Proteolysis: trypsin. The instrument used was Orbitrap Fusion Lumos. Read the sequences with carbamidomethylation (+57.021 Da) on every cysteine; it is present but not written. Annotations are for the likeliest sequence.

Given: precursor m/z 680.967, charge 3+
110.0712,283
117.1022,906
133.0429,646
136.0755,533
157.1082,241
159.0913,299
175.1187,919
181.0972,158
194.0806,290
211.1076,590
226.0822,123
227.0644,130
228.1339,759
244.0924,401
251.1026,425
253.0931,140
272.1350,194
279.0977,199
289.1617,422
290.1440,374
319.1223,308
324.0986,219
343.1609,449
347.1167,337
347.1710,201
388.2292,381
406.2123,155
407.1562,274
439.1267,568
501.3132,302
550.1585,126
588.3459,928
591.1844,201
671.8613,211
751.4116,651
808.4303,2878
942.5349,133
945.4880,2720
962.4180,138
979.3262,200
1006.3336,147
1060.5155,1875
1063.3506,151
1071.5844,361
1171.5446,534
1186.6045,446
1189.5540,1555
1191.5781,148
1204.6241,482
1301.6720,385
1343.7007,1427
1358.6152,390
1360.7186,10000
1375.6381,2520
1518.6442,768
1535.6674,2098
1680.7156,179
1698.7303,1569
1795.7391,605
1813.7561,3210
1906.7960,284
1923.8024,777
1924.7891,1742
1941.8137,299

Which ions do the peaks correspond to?
175.1187 -> y1 +R; 289.1617 -> y2 +N; 388.2292 -> y3 +V; 501.3132 -> y4 +L; 588.3459 -> y5 +S; 751.4116 -> y6 +Y; 808.4303 -> y7 +G; 945.4880 -> y8 +H; 1060.5155 -> y9 +D; 1189.5540 -> y10 +E; 1375.6381 -> y11 +W; 1535.6674 -> y12 +C; 1698.7303 -> y13 +Y; 1813.7561 -> y14 +D; 1941.8137 -> y15 +Q; 228.1339 -> b2 +VQ; 343.1609 -> b3 +D; 157.1082 -> y1-H2O; 272.1350 -> y2-NH3; 1171.5446 -> y10-H2O; 1358.6152 -> y11-NH3; 1518.6442 -> y12-NH3; 1680.7156 -> y13-H2O; 1795.7391 -> y14-H2O; 1923.8024 -> y15-H2O; 1924.7891 -> y15-NH3; 211.1076 -> b2-NH3; 244.0924 -> internal QD; 251.1026 -> internal YS; 253.0931 -> internal DH; 279.0977 -> internal DY; 319.1223 -> internal CW-CO; 324.0986 -> internal YC; 347.1167 -> internal CW; 407.1562 -> internal QDY; 439.1267 -> internal DYC; 591.1844 -> internal CWED; 110.0712 -> Imm-H; 133.0429 -> Imm-C(cam); 136.0755 -> Imm-Y; 159.0913 -> Imm-W

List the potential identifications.
VQDYCWEDHGYSLVNR [near certain]
Likely co-fragmented peptide: RPIVEFSLEDR (2+, m/z 680.86): 290.1440 -> y2; 942.5349 -> b8; 1071.5844 -> b9; 1186.6045 -> b10; 1204.6241 -> y10